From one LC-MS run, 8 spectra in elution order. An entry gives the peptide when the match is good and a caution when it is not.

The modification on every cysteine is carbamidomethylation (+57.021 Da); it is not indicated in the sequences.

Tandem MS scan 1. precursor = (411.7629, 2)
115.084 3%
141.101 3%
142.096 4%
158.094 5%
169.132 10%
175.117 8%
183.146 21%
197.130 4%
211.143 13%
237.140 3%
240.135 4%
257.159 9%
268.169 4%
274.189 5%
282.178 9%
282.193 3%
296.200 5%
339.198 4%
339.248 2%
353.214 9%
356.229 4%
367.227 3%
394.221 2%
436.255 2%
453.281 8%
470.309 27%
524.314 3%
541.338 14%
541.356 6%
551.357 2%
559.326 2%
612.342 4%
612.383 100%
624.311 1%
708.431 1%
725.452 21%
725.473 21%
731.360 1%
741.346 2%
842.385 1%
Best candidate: PLAAPVVR
Confidence in the match: 90%
Also possible: nothing close
PTMs: none
Monoisotopic mass: 821.5123 Da
Precursor mass error: -1.3 ppm
Intensity explained: 75%
Order not shown by the fragments: P5-V6
Annotated peaks:
mz,ion
612.383,y6
470.309,y4
183.146,a2
725.473,y7
541.338,y5
211.143,b2
353.214,b4
257.159,y2-NH3
282.178,b3
453.281,y4-NH3
175.117,y1
274.189,y2
158.094,y1-NH3
240.135,int AAP
356.229,y3-NH3
339.198,int AAPV
524.314,y5-NH3
708.431,y7-NH3

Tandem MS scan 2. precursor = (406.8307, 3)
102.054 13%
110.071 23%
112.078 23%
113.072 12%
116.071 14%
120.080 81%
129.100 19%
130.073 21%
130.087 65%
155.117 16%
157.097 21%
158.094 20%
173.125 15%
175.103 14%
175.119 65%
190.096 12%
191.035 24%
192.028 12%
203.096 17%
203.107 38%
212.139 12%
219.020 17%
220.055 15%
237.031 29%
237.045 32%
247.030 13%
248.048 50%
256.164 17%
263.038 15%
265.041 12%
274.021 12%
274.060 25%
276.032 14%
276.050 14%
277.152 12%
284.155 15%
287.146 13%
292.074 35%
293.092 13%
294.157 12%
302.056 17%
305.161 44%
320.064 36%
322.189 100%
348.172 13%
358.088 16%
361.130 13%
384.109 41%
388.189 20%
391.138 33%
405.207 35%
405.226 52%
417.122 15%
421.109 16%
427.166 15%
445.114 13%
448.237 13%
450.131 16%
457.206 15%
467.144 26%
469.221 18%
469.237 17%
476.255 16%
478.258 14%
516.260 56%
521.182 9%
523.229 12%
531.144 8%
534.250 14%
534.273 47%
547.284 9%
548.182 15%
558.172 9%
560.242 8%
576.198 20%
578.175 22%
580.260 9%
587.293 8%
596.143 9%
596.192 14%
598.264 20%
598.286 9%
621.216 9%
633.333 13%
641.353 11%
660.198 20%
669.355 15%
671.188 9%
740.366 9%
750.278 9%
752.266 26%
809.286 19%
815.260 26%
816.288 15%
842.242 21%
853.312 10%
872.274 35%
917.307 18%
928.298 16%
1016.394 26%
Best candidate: unknown

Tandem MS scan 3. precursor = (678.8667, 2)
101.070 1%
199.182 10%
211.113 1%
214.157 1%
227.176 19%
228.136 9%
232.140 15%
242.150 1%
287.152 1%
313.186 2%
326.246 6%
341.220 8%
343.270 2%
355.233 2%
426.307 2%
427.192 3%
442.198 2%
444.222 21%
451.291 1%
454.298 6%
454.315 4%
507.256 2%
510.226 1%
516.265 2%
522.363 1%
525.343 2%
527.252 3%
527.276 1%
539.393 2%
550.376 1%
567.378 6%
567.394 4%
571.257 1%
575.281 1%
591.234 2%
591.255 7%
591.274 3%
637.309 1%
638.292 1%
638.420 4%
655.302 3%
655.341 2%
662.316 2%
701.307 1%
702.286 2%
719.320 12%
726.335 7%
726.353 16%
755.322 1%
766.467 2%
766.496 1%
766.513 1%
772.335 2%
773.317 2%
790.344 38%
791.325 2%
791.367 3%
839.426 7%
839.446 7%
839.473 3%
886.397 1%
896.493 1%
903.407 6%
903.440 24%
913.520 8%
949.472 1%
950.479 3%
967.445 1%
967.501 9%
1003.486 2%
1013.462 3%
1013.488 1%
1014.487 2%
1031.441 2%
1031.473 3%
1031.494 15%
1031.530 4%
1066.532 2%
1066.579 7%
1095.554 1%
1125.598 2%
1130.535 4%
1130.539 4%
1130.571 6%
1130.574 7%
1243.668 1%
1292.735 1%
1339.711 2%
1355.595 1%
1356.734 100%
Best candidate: ILVQIAQM[Oxidation]PDGR
Confidence in the match: 99%
Also possible: nothing close
PTMs: oxidation on M8
Monoisotopic mass: 1355.7231 Da
Precursor mass error: -3.1 ppm
Intensity explained: 73%
Order not shown by the fragments: P9-D10, G11-R12
Annotated peaks:
mz,ion
1356.734,precursor
790.344,y7
903.440,y8
444.222,y4
227.176,b2
726.353,y7-CH4SO
1031.494,y9
232.140,y2
719.320,y6
199.182,a2
967.501,y9-CH4SO
228.136,int VQ
341.220,int LVQ
913.520,b8
591.255,y5
326.246,b3
1130.571,y10
454.298,b4
638.420,b6
567.394,b5
427.192,y4-NH3
313.186,int QIA
702.286,y6-NH3
539.393,a5
1014.487,y9-NH3
426.307,a4
1125.598,b10
772.335,y7-H2O
773.317,y7-NH3
242.150,int QI
701.307,y6-H2O
886.397,y8-NH3
766.496,b7
101.070,Imm-Q
1013.488,y9-H2O
1243.668,y11
214.157,int QI-CO
896.493,b8-NH3

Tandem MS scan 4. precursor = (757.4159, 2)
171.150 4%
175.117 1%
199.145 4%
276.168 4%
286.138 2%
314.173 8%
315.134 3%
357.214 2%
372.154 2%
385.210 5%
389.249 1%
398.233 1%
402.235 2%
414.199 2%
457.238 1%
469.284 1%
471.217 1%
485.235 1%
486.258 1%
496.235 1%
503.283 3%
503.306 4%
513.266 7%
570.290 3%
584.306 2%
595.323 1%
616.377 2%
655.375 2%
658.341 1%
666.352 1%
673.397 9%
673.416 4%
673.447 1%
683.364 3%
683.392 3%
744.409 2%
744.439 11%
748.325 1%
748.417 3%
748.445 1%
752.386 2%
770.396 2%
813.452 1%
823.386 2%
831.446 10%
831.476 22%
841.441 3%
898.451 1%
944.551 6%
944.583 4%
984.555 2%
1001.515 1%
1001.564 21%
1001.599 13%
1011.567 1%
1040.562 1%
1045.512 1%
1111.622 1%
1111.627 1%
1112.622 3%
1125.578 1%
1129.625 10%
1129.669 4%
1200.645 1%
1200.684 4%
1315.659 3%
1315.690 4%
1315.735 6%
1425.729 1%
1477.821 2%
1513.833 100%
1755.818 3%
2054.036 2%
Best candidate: VVDAQGLSAGLNLTR
Confidence in the match: 99%
Also possible: nothing close
PTMs: none
Monoisotopic mass: 1512.8260 Da
Precursor mass error: -5.8 ppm
Intensity explained: 75%
Order not shown by the fragments: none
Annotated peaks:
mz,ion
1513.833,precursor
831.476,y8
1001.564,y10
744.439,y7
1129.625,y11
673.397,y6
314.173,b3
513.266,b5
944.551,y9
385.210,b4
171.150,a2
1315.690,y13
1200.684,y12
276.168,y2
199.145,b2
570.290,b6
683.364,b7
748.417,precursor-H2O 2+
1112.622,y11-NH3
841.441,b9
372.154,int DAQG
414.199,int VDAQ
286.138,int VDA
616.377,y5
984.555,y10-NH3
770.396,b8
752.386,b8-H2O
655.375,a7
357.214,a4
389.249,y3
813.452,y8-H2O
175.117,y1
1011.567,b11
1125.578,b12
496.235,b5-NH3
898.451,b10
658.341,y13 2+
1111.622,y11-H2O
666.352,b7-NH3
486.258,y4-NH3

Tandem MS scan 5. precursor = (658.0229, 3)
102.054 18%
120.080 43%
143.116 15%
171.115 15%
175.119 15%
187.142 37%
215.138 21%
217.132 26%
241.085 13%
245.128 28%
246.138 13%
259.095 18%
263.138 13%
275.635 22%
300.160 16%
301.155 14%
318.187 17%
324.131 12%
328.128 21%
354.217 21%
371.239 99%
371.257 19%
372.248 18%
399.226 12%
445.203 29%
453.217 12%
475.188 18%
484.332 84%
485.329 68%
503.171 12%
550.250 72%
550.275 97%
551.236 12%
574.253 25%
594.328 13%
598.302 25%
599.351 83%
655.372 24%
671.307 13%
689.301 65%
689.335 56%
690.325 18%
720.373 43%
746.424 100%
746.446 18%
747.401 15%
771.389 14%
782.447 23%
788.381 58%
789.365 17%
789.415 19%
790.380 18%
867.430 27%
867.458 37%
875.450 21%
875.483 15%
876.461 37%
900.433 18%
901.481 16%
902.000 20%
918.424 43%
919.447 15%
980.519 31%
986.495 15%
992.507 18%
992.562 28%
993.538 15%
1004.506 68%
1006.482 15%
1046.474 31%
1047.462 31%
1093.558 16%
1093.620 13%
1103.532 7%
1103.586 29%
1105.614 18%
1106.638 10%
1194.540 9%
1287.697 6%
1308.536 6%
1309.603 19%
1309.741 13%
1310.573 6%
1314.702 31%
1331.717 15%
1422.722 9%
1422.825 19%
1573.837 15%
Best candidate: GLEVIETHLLFGIPYDR
Confidence in the match: 99%
Also possible: nothing close
PTMs: none
Monoisotopic mass: 1971.0466 Da
Precursor mass error: +0.2 ppm
Intensity explained: 23%
Order not shown by the fragments: G1-L2, I5-E6, T7-H8, Y15-D16
Annotated peaks:
mz,ion
550.275,y4
120.080,Imm-F
720.373,y6
980.519,y8
1314.702,y11-NH3
992.562,b9
867.430,y7
655.372,b12 2+
275.635,y4 2+
1422.825,b13
1105.614,b10
300.160,b3
901.481,y15 2+
1573.837,y13
143.116,a2
171.115,b2
175.119,y1
1331.717,y11
1093.620,y9
1309.741,b12
453.217,y3
399.226,b4

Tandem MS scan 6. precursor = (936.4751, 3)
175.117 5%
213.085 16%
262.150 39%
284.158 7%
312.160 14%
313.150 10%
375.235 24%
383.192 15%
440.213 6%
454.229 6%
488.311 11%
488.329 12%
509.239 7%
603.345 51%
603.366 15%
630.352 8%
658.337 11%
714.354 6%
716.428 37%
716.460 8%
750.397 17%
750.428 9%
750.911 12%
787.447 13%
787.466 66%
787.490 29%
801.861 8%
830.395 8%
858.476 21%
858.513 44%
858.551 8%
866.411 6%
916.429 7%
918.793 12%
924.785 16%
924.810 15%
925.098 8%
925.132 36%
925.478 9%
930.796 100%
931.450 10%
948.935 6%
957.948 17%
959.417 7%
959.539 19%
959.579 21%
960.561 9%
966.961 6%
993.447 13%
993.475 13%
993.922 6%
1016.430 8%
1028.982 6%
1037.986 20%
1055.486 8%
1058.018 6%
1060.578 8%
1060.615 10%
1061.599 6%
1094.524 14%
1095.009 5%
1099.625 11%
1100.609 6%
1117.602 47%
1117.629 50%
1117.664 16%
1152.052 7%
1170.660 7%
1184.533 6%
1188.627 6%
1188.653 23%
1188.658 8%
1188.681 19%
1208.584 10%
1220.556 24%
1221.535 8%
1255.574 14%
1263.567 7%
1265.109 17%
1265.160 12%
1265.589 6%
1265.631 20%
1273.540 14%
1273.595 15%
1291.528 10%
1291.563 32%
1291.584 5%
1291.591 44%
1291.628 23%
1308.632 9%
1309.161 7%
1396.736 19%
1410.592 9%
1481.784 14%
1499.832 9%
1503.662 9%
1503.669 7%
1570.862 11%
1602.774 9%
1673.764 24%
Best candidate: no peptide assigned

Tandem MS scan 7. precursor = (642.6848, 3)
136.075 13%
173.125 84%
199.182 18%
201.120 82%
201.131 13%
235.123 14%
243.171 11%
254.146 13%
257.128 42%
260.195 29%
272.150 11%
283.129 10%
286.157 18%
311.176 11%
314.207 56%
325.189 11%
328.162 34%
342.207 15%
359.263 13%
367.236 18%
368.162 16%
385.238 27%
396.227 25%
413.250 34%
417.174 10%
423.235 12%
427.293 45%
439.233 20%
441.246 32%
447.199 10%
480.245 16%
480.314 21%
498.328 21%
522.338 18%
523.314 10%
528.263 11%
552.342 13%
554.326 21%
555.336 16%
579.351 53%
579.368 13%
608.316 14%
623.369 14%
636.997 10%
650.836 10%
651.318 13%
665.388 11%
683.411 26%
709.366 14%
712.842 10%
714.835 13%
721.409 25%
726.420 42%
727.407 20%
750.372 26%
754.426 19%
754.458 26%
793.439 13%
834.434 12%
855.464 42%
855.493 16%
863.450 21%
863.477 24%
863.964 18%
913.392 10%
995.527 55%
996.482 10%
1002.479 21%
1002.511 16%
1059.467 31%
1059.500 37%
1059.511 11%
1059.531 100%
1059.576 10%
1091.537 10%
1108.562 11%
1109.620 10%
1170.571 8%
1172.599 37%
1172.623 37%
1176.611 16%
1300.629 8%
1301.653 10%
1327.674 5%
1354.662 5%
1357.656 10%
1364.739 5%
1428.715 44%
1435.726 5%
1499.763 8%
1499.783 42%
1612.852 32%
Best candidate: SIIIAGAGAIGM[Oxidation]EFGYVLK
Confidence in the match: 99%
Also possible: nothing close
PTMs: oxidation on M12
Monoisotopic mass: 1925.0332 Da
Precursor mass error: -0.3 ppm
Intensity explained: 46%
Order not shown by the fragments: S1-I2, G6-A7, L18-K19
Annotated peaks:
mz,ion
173.125,a2
201.120,b2
314.207,b3
995.527,y9-CH4SO
579.351,y5
427.293,b4
1428.715,y14
257.128,int AGAG
855.464,y7
726.420,y6
1172.599,y10
1612.852,y16
260.195,y2
750.372,y15 2+
683.411,b8
754.458,b9
863.477,y17 2+
498.328,b5
480.314,b5-H2O
522.338,y4
1002.511,y8
368.162,int FGY
136.075,Imm-Y
359.263,y3
1059.511,y9
665.388,b8-H2O
243.171,y2-NH3
636.997,precursor-NH3 3+
650.836,y12 2+
1499.763,y15
1354.662,y13-NH3

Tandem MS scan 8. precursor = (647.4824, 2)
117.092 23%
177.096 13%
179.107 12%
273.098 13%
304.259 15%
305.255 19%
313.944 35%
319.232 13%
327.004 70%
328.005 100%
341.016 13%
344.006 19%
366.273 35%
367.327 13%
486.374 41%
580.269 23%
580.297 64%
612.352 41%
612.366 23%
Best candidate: none found

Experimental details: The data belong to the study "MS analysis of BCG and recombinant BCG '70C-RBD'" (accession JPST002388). enzyme=trypsin. MS used: TripleTOF 5600.